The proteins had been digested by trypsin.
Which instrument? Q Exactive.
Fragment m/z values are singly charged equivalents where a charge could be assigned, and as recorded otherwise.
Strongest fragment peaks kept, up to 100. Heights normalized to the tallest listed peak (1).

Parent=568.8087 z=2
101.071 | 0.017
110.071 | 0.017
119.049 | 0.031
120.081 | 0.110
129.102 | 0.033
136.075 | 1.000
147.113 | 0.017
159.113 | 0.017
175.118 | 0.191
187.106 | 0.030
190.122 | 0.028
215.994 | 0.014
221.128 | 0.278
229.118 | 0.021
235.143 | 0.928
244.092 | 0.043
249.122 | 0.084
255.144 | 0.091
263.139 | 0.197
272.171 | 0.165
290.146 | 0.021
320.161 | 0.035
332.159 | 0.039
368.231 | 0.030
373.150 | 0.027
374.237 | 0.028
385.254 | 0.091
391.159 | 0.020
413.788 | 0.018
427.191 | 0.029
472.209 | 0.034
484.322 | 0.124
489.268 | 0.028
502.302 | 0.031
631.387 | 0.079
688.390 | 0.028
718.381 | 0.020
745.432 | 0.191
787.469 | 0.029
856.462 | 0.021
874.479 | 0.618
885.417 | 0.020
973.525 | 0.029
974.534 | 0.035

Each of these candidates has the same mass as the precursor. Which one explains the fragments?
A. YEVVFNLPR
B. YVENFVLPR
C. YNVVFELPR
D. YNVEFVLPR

Choice B, YVENFVLPR. b and y ions matched: 4 for A, 8 for B, 3 for C and 5 for D.

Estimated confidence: 99%
Assigned peaks:
| m/z | ion |
|---|---|
| 175.118 | y1 |
| 272.171 | y2 |
| 385.254 | y3 |
| 484.322 | y4 |
| 631.387 | y5 |
| 745.432 | y6 |
| 874.479 | y7 |
| 263.139 | b2 |
| 255.144 | y2-NH3 |
| 368.231 | y3-NH3 |
| 856.462 | y7-H2O |
| 235.143 | a2 |
| 229.118 | internal VE |
| 244.092 | internal EN |
| 373.150 | internal ENF-H2O |
| 391.159 | internal ENF |
| 120.081 | Imm-F |
| 136.075 | Imm-Y |